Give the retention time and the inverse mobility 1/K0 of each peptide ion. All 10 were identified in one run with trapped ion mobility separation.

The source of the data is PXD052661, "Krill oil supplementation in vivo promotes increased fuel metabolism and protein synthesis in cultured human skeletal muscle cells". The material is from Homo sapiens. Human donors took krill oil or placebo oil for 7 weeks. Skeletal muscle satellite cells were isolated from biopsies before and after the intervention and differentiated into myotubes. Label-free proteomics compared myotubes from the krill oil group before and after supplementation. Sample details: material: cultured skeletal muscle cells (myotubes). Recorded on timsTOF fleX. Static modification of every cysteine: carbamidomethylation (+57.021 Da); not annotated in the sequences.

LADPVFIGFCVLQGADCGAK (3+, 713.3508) RT 54.4 min; 1/K0 = 0.881
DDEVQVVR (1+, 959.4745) RT 13.2 min; 1/K0 = 1.270
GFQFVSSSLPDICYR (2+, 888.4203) RT 42.0 min; 1/K0 = 1.019
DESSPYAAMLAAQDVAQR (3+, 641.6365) RT 36.1 min; 1/K0 = 0.871
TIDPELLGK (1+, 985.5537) RT 24.3 min; 1/K0 = 1.272
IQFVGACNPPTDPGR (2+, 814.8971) RT 23.7 min; 1/K0 = 0.947
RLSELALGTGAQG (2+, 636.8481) RT 22.3 min; 1/K0 = 0.865
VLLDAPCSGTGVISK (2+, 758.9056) RT 26.8 min; 1/K0 = 0.960
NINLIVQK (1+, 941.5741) RT 21.5 min; 1/K0 = 1.276
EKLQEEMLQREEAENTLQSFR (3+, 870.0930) RT 27.7 min; 1/K0 = 0.886